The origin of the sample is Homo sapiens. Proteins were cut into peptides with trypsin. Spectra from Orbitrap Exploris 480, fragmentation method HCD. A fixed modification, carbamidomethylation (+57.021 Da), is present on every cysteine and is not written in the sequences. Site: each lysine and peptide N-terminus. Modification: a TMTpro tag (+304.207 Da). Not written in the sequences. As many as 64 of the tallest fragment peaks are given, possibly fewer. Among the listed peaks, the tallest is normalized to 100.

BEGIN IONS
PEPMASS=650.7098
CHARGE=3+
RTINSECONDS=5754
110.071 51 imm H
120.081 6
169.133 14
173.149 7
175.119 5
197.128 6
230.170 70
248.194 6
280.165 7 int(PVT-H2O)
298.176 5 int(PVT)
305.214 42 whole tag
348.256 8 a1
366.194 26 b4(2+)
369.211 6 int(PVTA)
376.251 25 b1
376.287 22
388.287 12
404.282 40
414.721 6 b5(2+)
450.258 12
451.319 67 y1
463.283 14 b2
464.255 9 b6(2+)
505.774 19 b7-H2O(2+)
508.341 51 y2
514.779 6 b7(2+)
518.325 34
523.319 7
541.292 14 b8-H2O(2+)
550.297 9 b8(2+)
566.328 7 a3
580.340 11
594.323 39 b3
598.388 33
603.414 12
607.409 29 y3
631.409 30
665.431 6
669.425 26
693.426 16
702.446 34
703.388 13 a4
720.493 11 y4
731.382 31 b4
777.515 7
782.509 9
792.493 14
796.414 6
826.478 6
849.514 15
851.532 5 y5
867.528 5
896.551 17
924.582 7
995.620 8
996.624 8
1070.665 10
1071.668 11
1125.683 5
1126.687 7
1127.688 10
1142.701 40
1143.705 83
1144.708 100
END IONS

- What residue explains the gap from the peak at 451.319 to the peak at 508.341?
  The gap comes to 57.022. The residue that fits is glycine (G), residue mass 57.021.

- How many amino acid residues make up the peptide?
  Peptide length = 13 residues.

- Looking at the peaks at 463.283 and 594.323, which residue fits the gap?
  Difference 131.040, in line with methionine (M) (residue mass 131.040).

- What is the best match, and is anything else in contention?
  ASMHPVTAMLVGK [firm]

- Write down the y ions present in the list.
  y1, y2, y3, y4 and y5.

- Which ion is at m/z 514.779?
  m/z 514.779 represents b7(2+), namely the first 7 residues (ASMHPVT), charge 2+.

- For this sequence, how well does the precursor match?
  From the calculated m/z, 650.7102, an error of -0.6 ppm follows.

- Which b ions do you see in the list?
  b1, b2, b3, b4, b5, b6, b7 and b8.